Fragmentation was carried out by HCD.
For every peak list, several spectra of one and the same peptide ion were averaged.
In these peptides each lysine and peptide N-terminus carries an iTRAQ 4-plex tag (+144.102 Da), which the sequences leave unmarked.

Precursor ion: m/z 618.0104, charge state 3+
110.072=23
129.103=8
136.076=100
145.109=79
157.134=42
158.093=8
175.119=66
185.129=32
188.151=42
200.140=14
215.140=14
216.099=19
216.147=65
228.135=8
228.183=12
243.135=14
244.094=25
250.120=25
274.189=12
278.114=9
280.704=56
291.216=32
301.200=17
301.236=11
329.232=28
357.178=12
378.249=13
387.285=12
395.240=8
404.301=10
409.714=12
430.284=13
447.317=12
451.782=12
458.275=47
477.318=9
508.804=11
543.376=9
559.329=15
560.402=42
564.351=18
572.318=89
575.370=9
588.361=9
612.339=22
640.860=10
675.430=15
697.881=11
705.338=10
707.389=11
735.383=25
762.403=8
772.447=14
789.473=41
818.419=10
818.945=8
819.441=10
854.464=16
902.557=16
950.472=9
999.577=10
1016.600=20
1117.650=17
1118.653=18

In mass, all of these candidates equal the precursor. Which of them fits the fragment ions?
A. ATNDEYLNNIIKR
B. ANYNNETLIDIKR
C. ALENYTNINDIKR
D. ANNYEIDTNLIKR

C, that is, ALENYTNINDIKR. Matches (b and y ions) = 6 for A, 7 for B, 23 for C and 6 for D.

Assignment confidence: 99%
Identified fragments:
| m/z | ion |
|---|---|
| 136.076 | imm. Y |
| 572.318 | b4 |
| 145.109 | whole tag |
| 175.119 | y1 |
| 216.147 | b1 |
| 280.704 | y3++ |
| 458.275 | b3 |
| 188.151 | a1 |
| 560.402 | y3 |
| 789.473 | y5 |
| 329.232 | b2 |
| 250.120 | internal NY-CO |
| 244.094 | internal EN |
| 735.383 | b5 |
| 612.339 | parent-NH3+++ |
| 1016.600 | y7 |
| 216.099 | internal TN |
| 1118.653 | y8 13C |
| 1117.650 | y8 |
| 902.557 | y6 |
| 559.329 | y8++ |
| 675.430 | y4 |
| 243.135 | internal LE |
| 772.447 | y5-NH3 |
| 200.140 | internal NI-CO |
| 215.140 | internal LE-CO |
| 430.284 | a3 |
| 451.782 | y6++ |
| 447.317 | y2 |
| 357.178 | internal LEN |
| 301.236 | a2 |
| 508.804 | y7++ |
| 697.881 | y10++ |
| 707.389 | a5 |
| 819.441 | y12++ 13C |
| 640.860 | y9++ |
| 999.577 | y7-NH3 |
| 818.419 | b6-H2O |
| 278.114 | internal NY |
| 950.472 | b7 |
| 543.376 | y3-NH3 |
| 818.945 | y12++ |
| 228.135 | internal NI |
| 762.403 | y11++ |
| 395.240 | y5++ |
| 158.093 | y1-NH3 |